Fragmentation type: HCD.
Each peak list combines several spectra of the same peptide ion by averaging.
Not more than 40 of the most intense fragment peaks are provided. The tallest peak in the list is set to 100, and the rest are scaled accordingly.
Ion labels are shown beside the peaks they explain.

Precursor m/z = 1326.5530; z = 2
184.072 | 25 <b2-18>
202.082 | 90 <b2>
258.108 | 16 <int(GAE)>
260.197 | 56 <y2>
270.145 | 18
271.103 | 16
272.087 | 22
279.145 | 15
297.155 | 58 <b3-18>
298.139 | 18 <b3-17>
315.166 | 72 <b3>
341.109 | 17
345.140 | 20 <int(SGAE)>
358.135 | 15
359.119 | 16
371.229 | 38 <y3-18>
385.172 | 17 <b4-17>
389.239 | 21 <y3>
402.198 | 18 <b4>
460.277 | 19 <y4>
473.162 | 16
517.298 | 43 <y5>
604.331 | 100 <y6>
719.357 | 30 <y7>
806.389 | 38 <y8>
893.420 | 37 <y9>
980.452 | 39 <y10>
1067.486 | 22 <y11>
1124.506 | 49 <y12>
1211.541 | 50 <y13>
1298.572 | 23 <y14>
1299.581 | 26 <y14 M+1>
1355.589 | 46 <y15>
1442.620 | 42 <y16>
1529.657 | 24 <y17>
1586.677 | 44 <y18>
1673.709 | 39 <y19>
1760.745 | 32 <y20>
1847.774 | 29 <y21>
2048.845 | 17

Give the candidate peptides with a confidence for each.
1) NSISSDSNSSSGSSGSSGSSSSDSGAELK (confidence 99%)

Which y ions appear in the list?
y2, y3, y4, y5, y6, y7, y8, y9, y10, y11, y12, y13, y14, y15, y16, y17, y18, y19, y20 and y21.

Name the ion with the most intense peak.
What appears at m/z 604.331 is y6, namely the last 6 residues (SGAELK), charge 1+.

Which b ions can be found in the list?
b2, b3 and b4.

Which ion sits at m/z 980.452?
The ion y10 gives the peak at m/z 980.452; it corresponds to the last 10 residues (SSSDSGAELK), charge 1+.